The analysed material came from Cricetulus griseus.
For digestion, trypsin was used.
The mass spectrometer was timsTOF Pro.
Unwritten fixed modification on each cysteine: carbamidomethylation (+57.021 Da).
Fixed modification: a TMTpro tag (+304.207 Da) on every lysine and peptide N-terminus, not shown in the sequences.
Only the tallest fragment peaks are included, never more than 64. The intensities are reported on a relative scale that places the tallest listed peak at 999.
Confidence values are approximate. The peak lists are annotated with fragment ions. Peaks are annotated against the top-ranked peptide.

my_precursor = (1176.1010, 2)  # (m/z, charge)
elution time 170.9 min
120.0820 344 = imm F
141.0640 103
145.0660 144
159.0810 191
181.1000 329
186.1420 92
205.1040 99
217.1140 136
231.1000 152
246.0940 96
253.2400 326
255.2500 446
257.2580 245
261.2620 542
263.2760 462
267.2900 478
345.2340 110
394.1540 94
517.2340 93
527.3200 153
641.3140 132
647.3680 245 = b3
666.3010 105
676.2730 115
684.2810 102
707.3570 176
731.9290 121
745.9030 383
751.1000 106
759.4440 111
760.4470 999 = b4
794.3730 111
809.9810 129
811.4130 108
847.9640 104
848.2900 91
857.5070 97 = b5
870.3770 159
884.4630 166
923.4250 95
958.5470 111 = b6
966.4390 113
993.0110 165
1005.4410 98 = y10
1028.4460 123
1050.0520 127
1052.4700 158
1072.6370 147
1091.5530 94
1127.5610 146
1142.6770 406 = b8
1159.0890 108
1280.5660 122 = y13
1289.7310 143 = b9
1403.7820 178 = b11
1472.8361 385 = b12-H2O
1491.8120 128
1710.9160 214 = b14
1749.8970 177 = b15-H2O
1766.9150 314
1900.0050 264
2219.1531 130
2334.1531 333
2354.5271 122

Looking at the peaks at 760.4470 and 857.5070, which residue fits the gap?
Gap of 97.0600 observed, consistent with residue mass 97.0528 for proline (P).

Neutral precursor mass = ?
2350.187 Da, calculated as (m/z − 1.00728) × 2.

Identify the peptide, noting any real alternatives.
VQDIPTIAFGGSYGGMLSAY, 0.99

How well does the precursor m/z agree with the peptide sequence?
The calculated m/z comes out at 1176.0993, for an error of +1.5 ppm.

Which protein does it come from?
Dipeptidyl peptidase 2 (Dpp7, G3IN86), residues 161 to 180 (not unique: other genes encoding it, 1).

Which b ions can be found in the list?
b3, b4, b5, b6, b8, b9, b11 and b14.

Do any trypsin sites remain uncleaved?
No missed cleavages.